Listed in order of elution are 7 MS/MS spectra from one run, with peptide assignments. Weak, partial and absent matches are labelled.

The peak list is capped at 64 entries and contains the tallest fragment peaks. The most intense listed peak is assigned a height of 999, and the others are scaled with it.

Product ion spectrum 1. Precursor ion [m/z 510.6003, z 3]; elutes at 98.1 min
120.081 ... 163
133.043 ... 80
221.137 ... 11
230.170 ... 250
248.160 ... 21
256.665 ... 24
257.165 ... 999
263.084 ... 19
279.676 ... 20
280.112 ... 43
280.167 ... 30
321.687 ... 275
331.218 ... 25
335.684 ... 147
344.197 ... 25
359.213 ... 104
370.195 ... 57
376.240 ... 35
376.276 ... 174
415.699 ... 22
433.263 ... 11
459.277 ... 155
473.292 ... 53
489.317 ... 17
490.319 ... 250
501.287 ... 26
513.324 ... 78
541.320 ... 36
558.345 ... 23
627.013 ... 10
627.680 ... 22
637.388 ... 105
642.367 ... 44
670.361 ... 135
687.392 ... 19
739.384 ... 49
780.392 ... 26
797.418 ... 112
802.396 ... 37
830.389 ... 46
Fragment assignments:
* 376.28 = y1+ +K(tmt)
* 490.32 = y2+ +N
* 473.29 = y2-NH3+
* 133.04 = immonium C(cam)
* 230.17 = whole tag
Possible sequences: {"(tmt)-M(ox)GC(cam)SSSALNK(tmt) isolated at M+1": "15%", "(tmt)-QDMTPGGGPGARR isolated at M+1": "10%"}
The fragments do not clearly separate these candidates.

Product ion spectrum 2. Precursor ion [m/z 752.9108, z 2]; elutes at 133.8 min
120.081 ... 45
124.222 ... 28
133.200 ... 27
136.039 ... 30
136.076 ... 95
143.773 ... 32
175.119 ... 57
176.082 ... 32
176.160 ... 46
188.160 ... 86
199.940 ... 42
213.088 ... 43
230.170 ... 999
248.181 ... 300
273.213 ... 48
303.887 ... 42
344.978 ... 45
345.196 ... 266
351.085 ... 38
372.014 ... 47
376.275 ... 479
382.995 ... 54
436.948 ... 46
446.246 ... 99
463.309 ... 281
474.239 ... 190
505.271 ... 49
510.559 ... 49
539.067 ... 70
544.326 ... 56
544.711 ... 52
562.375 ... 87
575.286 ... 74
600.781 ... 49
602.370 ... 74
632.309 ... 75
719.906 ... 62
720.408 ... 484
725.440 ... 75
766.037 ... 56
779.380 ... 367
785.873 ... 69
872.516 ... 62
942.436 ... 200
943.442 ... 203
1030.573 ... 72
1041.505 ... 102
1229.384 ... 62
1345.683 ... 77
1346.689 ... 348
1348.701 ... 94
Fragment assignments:
* 376.28 = y1+ +K(tmt)
* 463.31 = y2+ +S
* 562.38 = y3+ +V
* 725.44 = y4+ +Y
* 872.52 = y5+ +F
* 1030.57 = y7+ +TG
* 345.20 = b1+ +(tmt)-D
* 474.24 = b2+ +E
* 575.29 = b3+ +T
* 632.31 = b4+ +G
* 779.38 = b5+ +F
* 942.44 = b6+ +Y
* 1041.51 = b7+ +V
* 446.25 = a2+
* 120.08 = immonium F
* 136.08 = immonium Y
* 230.17 = whole tag
* 943.44 = b6+ isotope
Possible sequences: {"(tmt)-DETGFYVSK(tmt) isolated at M+1": "99%"}
Calculated monoisotopic mass: 1502.8023 Da | From protein: Serine/threonine-protein kinase/endoribonuclease IRE2 (ERN2, Q76MJ5) | Order not shown by the fragments: none

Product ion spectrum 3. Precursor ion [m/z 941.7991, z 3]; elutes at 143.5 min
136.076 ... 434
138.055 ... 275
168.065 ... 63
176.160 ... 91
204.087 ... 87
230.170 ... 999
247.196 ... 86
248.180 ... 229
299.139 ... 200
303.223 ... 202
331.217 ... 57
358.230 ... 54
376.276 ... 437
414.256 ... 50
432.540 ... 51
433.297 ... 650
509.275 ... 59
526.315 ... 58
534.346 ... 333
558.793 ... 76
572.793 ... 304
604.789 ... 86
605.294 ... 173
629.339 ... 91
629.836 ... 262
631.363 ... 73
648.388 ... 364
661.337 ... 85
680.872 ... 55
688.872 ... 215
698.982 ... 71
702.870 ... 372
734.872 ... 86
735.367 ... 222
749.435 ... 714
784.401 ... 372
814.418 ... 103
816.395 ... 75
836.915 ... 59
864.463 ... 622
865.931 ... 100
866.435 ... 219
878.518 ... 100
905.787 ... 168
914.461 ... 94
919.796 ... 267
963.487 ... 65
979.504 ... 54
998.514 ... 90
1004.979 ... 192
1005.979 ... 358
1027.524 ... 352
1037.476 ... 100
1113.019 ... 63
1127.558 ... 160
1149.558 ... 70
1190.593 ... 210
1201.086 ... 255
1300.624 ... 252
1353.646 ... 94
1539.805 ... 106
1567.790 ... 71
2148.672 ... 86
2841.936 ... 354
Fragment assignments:
* 376.28 = y1+ +K(tmt)
* 433.30 = y2+ +G
* 534.35 = y3+ +T
* 648.39 = y4+ +N
* 749.44 = y5+ +T
* 864.46 = y6+ +D
* 1027.52 = y7+ +Y
* 1190.59 = y8+ +Y
* 1353.65 = y9+ +Y
* 331.22 = b1+ +(tmt)-T
* 604.79 = b8++
* 661.34 = b9++ +I
* 734.87 = b10++ +F
* 816.40 = b11++ +Y
* 631.36 = y4-NH3+
* 414.26 = b2-CH4SO+
* 1567.79 = b11-CH4SO+
* 303.22 = a1+
* 919.80 = prec-CH4SO+++
* 136.08 = immonium Y
* 230.17 = whole tag
* 605.29 = b8++ isotope
* 735.37 = b10++ isotope
Possible sequences: {"(tmt)-TM(ox)NTRTEEIFYYYDTNTGK(tmt) isolated at M+2": "99%"}
Calculated monoisotopic mass: 2820.3682 Da | From protein: Olfactomedin-4 (OLFM4, Q6UX06) | Order not shown by the fragments: M2-E8

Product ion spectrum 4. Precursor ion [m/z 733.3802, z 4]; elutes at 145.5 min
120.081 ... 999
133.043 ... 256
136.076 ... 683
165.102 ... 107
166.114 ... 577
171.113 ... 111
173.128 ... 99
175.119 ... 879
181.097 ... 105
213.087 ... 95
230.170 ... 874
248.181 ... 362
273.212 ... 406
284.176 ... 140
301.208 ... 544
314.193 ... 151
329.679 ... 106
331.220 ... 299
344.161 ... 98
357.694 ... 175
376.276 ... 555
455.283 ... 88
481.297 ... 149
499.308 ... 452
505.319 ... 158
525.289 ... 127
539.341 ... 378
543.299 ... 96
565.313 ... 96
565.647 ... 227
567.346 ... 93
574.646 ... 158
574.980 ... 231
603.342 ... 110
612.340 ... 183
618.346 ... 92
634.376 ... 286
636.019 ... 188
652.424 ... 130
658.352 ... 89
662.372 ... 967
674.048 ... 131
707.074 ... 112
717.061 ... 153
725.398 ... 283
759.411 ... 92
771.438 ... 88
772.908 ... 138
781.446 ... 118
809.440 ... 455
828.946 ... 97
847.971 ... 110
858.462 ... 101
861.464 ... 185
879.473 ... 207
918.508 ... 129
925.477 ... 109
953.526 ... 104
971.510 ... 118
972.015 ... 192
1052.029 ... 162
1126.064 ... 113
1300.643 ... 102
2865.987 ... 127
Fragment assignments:
* 175.12 = y1+ +R
* 331.22 = y2+ +R
* 166.11 = y2++
* 543.30 = y4+ +PD
* 301.21 = b1+ +(tmt)-A
* 499.31 = b3+ +PT
* 662.37 = b4+ +Y
* 809.44 = b5+ +F
* 314.19 = y2-NH3+
* 525.29 = y4-H2O+
* 828.95 = y14-NH3++
* 879.47 = y15-NH3++
* 971.51 = y17-H2O++
* 972.02 = y17-NH3++
* 1052.03 = y18-NH3++
* 481.30 = b3-H2O+
* 273.21 = a1+
* 634.38 = a4+
* 781.45 = a5+
* 213.09 = PD internal
* 120.08 = immonium F
* 133.04 = immonium C(cam)
* 136.08 = immonium Y
* 230.17 = whole tag
Possible sequences: {"(tmt)-APTYFC(cam)GQTLTFRVETVGQPDRR isolated at M+2": "85%"}
Calculated monoisotopic mass: 2927.4915 Da | From protein: Cytokine receptor-like factor 3 (CRLF3, Q8IUI8) | Order not shown by the fragments: P2-T3, C6-Q19, P20-D21

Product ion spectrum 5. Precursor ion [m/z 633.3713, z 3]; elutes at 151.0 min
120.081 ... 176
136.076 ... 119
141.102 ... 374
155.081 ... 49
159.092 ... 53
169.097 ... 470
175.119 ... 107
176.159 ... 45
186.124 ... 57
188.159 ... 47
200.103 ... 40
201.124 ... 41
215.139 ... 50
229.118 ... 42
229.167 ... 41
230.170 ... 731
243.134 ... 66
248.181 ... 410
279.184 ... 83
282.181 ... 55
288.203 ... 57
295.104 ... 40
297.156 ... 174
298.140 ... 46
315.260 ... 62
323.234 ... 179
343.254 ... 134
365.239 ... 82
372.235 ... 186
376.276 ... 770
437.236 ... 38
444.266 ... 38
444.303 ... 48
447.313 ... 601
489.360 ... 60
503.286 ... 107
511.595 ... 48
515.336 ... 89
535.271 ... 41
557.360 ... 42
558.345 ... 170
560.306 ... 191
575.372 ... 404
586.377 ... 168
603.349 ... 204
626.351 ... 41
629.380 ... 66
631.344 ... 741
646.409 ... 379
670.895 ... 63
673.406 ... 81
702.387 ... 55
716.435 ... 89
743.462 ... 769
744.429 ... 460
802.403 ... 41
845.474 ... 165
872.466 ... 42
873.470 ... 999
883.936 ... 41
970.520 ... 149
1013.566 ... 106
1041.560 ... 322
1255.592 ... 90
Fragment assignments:
* 376.28 = y1+ +K(tmt)
* 447.31 = y2+ +A
* 575.37 = y3+ +Q
* 646.41 = y4+ +A
* 743.46 = y5+ +P
* 372.24 = y5++
* 343.25 = b1+ +(tmt)-L
* 503.29 = b2+ +C(cam)
* 560.31 = b3+ +G
* 631.34 = b4+ +A
* 744.43 = b5+ +L
* 873.47 = b6+ +E
* 970.52 = b7+ +P
* 1041.56 = b8+ +A
* 557.36 = y3-H2O+
* 558.35 = y3-NH3+
* 629.38 = y4-NH3+
* 315.26 = a1+
* 603.35 = a4+
* 716.44 = a5+
* 845.47 = a6+
* 1013.57 = a8+
* 141.10 = PA-CO internal
* 169.10 = PA internal
* 200.10 = AQ internal
* 215.14 = LE-CO internal
* 243.13 = LE internal
* 282.18 = PAL internal
* 297.16 = PAQ internal
* 298.14 = EPA internal
* 230.17 = whole tag
Possible sequences: {"(tmt)-LC(cam)GALEPALPAQAK(tmt) isolated at M+1": "99%"}
Calculated monoisotopic mass: 1896.0908 Da | From protein: RAS protein activator like-3 (RASAL3, Q86YV0) | Order not shown by the fragments: none

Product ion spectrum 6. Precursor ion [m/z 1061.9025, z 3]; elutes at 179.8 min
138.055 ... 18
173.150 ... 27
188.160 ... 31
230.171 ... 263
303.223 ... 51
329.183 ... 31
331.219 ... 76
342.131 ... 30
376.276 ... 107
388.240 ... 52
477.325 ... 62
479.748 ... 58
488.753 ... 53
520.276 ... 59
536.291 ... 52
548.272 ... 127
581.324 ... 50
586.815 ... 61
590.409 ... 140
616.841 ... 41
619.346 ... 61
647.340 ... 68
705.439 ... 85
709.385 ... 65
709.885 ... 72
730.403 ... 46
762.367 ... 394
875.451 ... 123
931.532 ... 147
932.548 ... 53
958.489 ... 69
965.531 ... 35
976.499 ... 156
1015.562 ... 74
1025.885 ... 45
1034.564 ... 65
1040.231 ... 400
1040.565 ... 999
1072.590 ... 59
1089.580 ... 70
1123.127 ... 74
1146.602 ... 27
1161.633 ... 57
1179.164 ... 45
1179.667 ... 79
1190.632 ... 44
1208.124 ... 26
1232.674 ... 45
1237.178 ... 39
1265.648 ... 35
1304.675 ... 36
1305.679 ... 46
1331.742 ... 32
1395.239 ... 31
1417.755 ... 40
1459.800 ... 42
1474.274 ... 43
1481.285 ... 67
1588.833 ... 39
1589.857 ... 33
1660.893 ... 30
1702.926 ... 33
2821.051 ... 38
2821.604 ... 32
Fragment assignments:
* 376.28 = y1+ +K(tmt)
* 477.33 = y2+ +T
* 590.41 = y3+ +I
* 705.44 = y4+ +D
* 931.53 = y6+ +PE
* 331.22 = b1+ +(tmt)-T
* 388.24 = b2+ +G
* 548.27 = b3+ +C(cam)
* 647.34 = b4+ +V
* 762.37 = b5+ +D
* 875.45 = b6+ +L
* 976.50 = b7+ +T
* 1089.58 = b8+ +I
* 1190.63 = b9+ +T
* 1304.68 = b10+ +N
* 1417.76 = b11+ +L
* 1161.63 = y8-CH4SO+
* 1232.67 = y9-CH4SO+
* 1331.74 = y10-CH4SO+
* 1459.80 = y12-CH4SO+
* 958.49 = b7-H2O+
* 303.22 = a1+
* 520.28 = a3+
* 619.35 = a4+
* 1040.23 = prec-CH4SO+++
* 329.18 = ITN internal
* 342.13 = PED internal
* 230.17 = whole tag
* 1040.57 = prec-CH4SO+++ isotope
* 1305.68 = b10+ isotope
Possible sequences: {"(tmt)-TGC(cam)VDLTITNLLEGAVAFM(ox)PEDITK(tmt) isolated at M+1": "90%"}
Calculated monoisotopic mass: 3181.6656 Da | From protein: Lipid droplet-regulating VLDL assembly factor AUP1 (AUP1, Q9Y679) | Order not shown by the fragments: L12-M19, P20-E21

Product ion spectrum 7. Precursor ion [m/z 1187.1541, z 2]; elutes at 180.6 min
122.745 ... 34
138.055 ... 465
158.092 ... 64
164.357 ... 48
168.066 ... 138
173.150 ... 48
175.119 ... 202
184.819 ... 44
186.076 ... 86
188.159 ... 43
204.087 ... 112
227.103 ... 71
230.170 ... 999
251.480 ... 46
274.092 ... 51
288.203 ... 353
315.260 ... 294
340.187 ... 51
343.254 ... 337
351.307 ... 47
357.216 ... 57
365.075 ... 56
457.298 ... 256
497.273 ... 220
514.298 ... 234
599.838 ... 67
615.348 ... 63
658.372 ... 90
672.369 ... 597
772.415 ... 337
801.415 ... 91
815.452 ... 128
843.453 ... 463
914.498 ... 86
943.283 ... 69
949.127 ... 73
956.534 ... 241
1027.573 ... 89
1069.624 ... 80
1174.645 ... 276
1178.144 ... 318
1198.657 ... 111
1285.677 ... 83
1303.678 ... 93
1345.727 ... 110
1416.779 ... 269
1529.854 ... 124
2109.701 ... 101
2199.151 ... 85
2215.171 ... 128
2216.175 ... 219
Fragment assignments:
* 175.12 = y1+ +R
* 288.20 = y2+ +I
* 514.30 = y4+ +PE
* 615.35 = y5+ +T
* 672.37 = y6+ +G
* 801.42 = y7+ +E
* 914.50 = y8+ +L
* 1027.57 = y9+ +L
* 1174.65 = y10+ +F
* 1303.68 = y11+ +E
* 1416.78 = y12+ +I
* 1529.85 = y13+ +L
* 343.25 = b1+ +(tmt)-L
* 457.30 = b2+ +N
* 658.37 = b4+ +SN
* 772.42 = b5+ +N
* 843.45 = b6+ +A
* 956.53 = b7+ +L
* 1069.62 = b8+ +I
* 1198.66 = b9+ +E
* 1345.73 = b10+ +F
* 158.09 = y1-NH3+
* 497.27 = y4-NH3+
* 1285.68 = y11-H2O+
* 315.26 = a1+
* 815.45 = a6+
* 1178.14 = prec-NH3++
* 227.10 = PE internal
* 340.19 = PEI internal
* 230.17 = whole tag
Possible sequences: {"(tmt)-LNSNNALIEFLLEGTPEIR isolated at M+1": "99%"}
Calculated monoisotopic mass: 2371.2950 Da | From protein: Conserved oligomeric Golgi complex subunit 3 (COG3, Q96JB2) | Order not shown by the fragments: S3-N4, P16-E17

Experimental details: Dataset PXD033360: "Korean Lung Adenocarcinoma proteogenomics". The analysed material came from Homo sapiens. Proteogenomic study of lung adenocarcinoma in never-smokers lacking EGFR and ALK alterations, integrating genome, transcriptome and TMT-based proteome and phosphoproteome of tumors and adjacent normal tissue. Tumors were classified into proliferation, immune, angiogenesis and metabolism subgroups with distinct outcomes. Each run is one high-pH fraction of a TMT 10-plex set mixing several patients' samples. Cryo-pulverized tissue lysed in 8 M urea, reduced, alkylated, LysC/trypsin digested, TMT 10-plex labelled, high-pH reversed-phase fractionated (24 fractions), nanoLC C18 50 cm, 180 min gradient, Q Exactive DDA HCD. Recorded for this sample: material: lung tissue; clinical group: never-smoker lung adenocarcinoma without EGFR or ALK alteration; extract: tryptic peptides, high-pH reversed-phase fraction, global proteome; fraction: 10. Proteolysis was carried out with trypsin. The instrument in this experiment was Q Exactive; ions were fragmented by HCD.